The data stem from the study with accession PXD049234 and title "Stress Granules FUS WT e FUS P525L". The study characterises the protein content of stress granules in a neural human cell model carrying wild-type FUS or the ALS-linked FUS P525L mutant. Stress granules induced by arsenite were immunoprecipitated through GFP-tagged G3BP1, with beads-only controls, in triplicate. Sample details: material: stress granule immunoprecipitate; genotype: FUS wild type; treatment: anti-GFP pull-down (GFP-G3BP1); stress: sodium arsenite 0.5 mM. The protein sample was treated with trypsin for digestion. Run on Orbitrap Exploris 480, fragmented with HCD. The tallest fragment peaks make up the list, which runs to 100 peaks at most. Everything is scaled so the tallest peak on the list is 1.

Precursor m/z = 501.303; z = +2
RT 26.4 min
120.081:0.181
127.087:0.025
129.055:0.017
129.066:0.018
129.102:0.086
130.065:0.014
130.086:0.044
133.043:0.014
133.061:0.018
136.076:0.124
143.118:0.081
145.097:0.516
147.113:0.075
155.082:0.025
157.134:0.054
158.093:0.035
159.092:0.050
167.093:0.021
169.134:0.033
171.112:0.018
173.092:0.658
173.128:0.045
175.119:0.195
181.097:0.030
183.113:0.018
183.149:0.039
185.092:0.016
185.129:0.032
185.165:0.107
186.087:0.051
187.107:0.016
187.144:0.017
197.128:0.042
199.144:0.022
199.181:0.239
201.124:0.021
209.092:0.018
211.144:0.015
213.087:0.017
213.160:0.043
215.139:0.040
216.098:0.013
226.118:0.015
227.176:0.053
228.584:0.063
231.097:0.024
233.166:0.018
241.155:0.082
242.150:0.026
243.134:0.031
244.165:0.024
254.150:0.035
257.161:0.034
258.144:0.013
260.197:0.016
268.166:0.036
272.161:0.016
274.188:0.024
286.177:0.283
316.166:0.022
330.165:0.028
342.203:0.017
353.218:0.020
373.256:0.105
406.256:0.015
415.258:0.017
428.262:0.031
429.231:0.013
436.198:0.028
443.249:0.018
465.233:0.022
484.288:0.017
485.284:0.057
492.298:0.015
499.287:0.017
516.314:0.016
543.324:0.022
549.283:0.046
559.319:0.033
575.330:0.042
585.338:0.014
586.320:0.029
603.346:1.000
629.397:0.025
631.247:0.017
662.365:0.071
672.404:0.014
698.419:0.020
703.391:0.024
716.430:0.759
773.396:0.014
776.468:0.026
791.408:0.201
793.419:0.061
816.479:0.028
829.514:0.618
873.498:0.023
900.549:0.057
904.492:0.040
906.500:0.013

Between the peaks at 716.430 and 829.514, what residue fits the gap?
Observed 113.084, residue mass 113.084, matched to leucine or isoleucine (L/I).

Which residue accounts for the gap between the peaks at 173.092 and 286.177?
For a gap of 113.085, the match is leucine or isoleucine (L/I), with residue mass 113.084.

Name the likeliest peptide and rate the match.
TALITEVVR (firm)

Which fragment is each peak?
y1 +R at 175.119; y2 +V at 274.188; y3 +V at 373.256; y5 +TE at 603.346; y6 +I at 716.430; y7 +L at 829.514; y7^2 at 415.258; y8 +A at 900.549; b2 +TA at 173.092; b3 +L at 286.177; y1-NH3 at 158.093; y2-NH3 at 257.161; y4-H2O at 484.288; y5-H2O at 585.338; y5-NH3 at 586.320; y6-H2O at 698.419; y7-H2O^2 at 406.256; b2-H2O at 155.082; b3-H2O at 268.166; a2 at 145.097; parent-H2O^2 at 492.298; AL-CO internal at 157.134; AL internal at 185.129; IT-CO internal at 187.144; IT-H2O internal at 197.128; VV internal at 199.144; LI-CO internal at 199.181; TE-H2O internal at 213.087; IT internal at 215.139; LI internal at 227.176; TE internal at 231.097; TEV internal at 330.165; TEVV internal at 429.231; ITEV internal at 443.249

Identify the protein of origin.
C2 domain-containing protein 3 (C2CD3, Q4AC94), residues 597 to 605.

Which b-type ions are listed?
b2 and b3.